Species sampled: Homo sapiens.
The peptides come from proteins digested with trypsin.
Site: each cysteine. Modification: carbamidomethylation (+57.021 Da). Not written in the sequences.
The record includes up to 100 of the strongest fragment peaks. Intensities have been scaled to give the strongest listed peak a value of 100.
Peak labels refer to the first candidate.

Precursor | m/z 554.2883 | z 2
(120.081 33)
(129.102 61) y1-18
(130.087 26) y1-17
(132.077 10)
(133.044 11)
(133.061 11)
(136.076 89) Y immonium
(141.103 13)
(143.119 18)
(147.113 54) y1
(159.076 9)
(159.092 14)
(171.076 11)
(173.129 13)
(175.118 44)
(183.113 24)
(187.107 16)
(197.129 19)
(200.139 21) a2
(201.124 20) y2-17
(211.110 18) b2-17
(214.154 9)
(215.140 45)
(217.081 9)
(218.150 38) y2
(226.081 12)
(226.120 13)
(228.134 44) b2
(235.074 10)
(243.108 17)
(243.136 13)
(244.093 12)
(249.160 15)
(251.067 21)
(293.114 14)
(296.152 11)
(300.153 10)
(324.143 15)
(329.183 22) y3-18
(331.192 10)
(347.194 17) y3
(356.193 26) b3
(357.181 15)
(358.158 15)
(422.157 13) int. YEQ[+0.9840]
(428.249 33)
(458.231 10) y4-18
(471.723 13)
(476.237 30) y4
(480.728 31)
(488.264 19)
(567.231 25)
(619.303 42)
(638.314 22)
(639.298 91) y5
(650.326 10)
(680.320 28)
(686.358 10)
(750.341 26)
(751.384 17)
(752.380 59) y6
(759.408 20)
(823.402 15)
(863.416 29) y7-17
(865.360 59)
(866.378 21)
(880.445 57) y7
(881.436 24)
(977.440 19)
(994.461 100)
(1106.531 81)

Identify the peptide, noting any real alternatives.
{"INQLYEQ[+0.9840]AK": 0.99}

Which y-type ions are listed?
y1, y2, y3, y4, y5, y6 and y7.

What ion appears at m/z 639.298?
That's y5 at m/z 639.298, in other words the last 5 residues (YEQAK), charge 1+.

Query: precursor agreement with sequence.
With a calculated m/z of 554.2877, the error comes to +1.1 ppm.

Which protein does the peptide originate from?
Fermitin family homolog 2 (FERMT2, Q96AC1), residues 291 to 299.